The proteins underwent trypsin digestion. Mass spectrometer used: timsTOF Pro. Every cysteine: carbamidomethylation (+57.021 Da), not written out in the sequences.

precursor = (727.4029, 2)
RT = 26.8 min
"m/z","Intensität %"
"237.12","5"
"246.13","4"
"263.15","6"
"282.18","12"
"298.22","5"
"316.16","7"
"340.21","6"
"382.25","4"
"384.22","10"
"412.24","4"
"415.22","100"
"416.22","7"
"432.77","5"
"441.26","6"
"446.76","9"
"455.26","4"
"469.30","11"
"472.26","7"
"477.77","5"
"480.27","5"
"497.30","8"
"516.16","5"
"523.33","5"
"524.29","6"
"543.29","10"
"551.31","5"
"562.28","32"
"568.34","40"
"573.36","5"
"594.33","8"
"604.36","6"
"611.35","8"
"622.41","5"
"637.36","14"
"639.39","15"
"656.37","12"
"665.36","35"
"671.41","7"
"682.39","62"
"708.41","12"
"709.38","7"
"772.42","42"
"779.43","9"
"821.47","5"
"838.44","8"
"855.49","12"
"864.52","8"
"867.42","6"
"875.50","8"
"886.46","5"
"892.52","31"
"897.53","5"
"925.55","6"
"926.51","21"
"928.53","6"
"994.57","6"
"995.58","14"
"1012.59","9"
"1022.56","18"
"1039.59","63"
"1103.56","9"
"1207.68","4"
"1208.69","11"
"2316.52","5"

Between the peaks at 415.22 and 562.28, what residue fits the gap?
With a residue mass of 147.07, phenylalanine (F) matches the gap of 147.06.

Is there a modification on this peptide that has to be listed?
No.

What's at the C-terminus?
It is aspartate (D).

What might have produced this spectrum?
LAQALANPLFPALD (very strong)

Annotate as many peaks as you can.
| m/z | ion |
|---|---|
| 282.18 | internal PAL |
| 316.16 | internal FPA |
| 384.22 | b4 |
| 415.22 | y4 |
| 455.26 | internal PLFP |
| 480.27 | b5-NH3 |
| 497.30 | b5 |
| 551.31 | b6-NH3 |
| 562.28 | y5 |
| 568.34 | b6 |
| 639.39 | internal PLFPAL |
| 665.36 | b7-NH3 |
| 682.39 | b7 |
| 772.42 | y7 |
| 779.43 | b8 |
| 864.52 | a9 |
| 875.50 | b9-NH3 |
| 886.46 | y8 |
| 892.52 | b9 |
| 1022.56 | b10-NH3 |
| 1039.59 | b10 |
| 1207.68 | b12 |